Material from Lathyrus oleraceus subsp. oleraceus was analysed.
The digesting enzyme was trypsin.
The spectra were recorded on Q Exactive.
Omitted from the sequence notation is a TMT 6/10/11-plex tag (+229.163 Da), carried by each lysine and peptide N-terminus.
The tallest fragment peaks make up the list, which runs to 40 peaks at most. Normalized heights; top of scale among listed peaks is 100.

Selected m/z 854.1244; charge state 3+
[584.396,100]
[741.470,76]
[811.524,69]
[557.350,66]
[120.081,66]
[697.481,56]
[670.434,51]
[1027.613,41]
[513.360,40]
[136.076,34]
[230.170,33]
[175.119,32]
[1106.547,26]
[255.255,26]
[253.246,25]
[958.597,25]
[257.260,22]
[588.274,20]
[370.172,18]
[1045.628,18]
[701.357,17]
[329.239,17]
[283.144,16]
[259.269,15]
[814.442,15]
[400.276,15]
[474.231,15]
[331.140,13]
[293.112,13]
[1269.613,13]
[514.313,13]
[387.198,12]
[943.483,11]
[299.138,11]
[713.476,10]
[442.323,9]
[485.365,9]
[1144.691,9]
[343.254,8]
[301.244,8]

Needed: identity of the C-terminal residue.
Arginine, symbol R.

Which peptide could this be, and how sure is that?
- LGLALNFSVFYYEILNSPDR: 0.99

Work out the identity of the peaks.
ion	m/z
imm(F)	120.08
imm(Y)	136.08
y(1)	175.12
intact tag	230.17
internal YE	293.11
b(1)	343.25
y(3)-NH3	370.17
y(3)	387.20
b(2)	400.28
y(4)	474.23
a(3)	485.37
b(3)	513.36
b(4)	584.40
y(5)	588.27
b(5)	697.48
y(6)	701.36
b(6)	811.52
y(7)	814.44
y(8)	943.48
b(7)	958.60
b(8)-H2O	1027.61
b(8)	1045.63
y(9)	1106.55
b(9)	1144.69
y(10)	1269.61

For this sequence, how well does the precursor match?
The expected m/z is 854.1265, making the error -2.4 ppm.

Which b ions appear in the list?
b1, b2, b3, b4, b5, b6, b7, b8 and b9.

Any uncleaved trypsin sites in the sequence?
It has none.